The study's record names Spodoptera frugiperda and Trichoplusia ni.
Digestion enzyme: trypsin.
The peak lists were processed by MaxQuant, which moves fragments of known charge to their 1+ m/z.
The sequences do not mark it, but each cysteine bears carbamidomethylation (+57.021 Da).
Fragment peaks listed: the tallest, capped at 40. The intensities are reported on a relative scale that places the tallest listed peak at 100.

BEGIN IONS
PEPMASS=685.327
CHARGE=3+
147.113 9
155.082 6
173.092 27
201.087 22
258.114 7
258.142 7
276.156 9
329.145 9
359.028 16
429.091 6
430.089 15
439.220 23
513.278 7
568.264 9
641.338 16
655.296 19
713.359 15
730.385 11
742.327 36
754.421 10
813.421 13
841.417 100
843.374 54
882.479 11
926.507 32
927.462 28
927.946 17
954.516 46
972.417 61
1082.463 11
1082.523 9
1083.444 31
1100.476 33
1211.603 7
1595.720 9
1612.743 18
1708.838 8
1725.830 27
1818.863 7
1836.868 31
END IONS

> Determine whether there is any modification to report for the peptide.
Modifications to report: none.

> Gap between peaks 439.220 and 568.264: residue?
A gap of 129.044 fits glutamate (E), residue mass 129.043.

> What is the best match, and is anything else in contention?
{"AEQIRDQIQETSSEYEK": "high"}

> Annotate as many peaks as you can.
147.113	y1
276.156	y2
439.220	y3
568.264	y4
655.296	y5
742.327	y6
843.374	y7
972.417	y8
1100.476	y9
1612.743	y13
1725.830	y14
201.087	b2
329.145	b3
713.359	b6
841.417	b7
1211.603	b10
258.142	y2-H2O
1082.463	y9-H2O
1083.444	y9-NH3
1595.720	y13-NH3
1836.868	y15-NH3
173.092	a2
813.421	a7
513.278	int(QIRD)

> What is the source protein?
Heat shock protein 60 (LOC113503680, A0A7E5WLA2, Trichoplusia ni), residues 369 to 385; it is shared, with other genes numbering 1.

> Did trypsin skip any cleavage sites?
1 skipped, after R5.

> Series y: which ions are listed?
y1, y2, y3, y4, y5, y6, y7, y8, y9, y13 and y14.